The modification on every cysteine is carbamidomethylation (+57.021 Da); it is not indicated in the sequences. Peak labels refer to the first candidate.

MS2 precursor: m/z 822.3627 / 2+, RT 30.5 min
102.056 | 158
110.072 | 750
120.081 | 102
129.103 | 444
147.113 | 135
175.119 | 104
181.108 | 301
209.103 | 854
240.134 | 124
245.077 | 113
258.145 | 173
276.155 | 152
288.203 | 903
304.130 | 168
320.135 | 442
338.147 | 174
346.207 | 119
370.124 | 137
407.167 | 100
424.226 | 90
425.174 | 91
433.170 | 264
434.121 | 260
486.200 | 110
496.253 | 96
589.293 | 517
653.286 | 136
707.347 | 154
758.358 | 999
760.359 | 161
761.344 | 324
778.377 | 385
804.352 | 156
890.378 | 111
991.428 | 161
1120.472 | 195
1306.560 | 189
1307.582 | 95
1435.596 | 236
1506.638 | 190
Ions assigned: 175.12 -> y1 | 288.20 -> y2 | 589.29 -> y5 | 761.34 -> y7 | 890.38 -> y8 | 991.43 -> y9 | 1120.47 -> y10 | 1306.56 -> y12 | 1435.60 -> y13 | 1506.64 -> y14 | 209.10 -> b2 | 338.15 -> b3 | 425.17 -> b4 | 653.29 -> b6 | 320.14 -> b3-H2O | 407.17 -> b4-H2O | 181.11 -> a2 | 245.08 -> ED internal | 102.06 -> immonium E | 110.07 -> immonium H
Top hit: HAESVETEGN[+0.9840]GEDLR (98%)
Mods: deamidation on N10; Molecular formula: C65H102N20O30; Theoretical neutral mass: 1642.7071 Da; Intensity explained: 58%; Bonds covered: 11 of 14; Taxon: Homo sapiens; Residues whose order the peaks leave open: G9-N10, G11-D13

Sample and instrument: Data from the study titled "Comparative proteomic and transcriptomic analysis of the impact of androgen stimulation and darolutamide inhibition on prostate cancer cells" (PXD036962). Organism of origin: Homo sapiens. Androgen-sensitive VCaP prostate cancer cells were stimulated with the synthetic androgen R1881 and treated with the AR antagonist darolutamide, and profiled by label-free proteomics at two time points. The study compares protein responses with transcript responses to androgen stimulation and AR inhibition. Sample details: strain: VCaP; material: prostate cancer cell line. Proteins were proteolysed with trypsin. MS2 spectra: HCD, acquired on Q Exactive Plus.